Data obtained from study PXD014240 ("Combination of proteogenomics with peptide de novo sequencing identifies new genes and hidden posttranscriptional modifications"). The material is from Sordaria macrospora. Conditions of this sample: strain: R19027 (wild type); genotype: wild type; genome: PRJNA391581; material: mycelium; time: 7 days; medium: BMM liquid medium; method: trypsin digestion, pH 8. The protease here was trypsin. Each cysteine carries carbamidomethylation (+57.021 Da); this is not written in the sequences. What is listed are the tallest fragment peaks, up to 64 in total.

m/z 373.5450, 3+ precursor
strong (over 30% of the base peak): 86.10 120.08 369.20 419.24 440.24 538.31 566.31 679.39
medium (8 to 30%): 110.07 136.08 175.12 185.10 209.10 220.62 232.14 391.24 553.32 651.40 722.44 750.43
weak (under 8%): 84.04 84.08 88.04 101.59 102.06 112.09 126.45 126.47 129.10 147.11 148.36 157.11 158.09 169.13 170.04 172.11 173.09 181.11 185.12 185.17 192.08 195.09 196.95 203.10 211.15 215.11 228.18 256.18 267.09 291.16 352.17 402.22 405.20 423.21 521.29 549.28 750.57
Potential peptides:
1) RVYFLAHGR, probability 99%
Modifications: none | Formula: C52H79N17O11 | Intensity explained: 93% | Bonds covered: 7 of 8 | Source protein: Uncharacterized protein (SMACR_12834, A0A8S9A1P4)
Ion assignments: 86.10 is immonium L/I, 110.07 is immonium H, 112.09 is immonium R-NH3, 120.08 is b2-NH3++, 136.08 is immonium Y, 157.11 is y1-H2O, 158.09 is y1-NH3, 175.12 is y1, 181.11 is internal-AH-CO, 185.10 is y3++, 195.09 is internal-HG, 209.10 is internal-AH, 215.11 is y2-NH3, 220.62 is y4++, 228.18 is a2, 232.14 is y2, 256.18 is b2, 352.17 is y3-NH3, 369.20 is y3, 391.24 is a3, 402.22 is b3-NH3, 419.24 is b3, 423.21 is y4-NH3, 440.24 is y4, 538.31 is a4, 549.28 is b4-NH3, 553.32 is y5, 566.31 is b4, 651.40 is a5, 679.39 is b5, 722.44 is a6, 750.43 is b6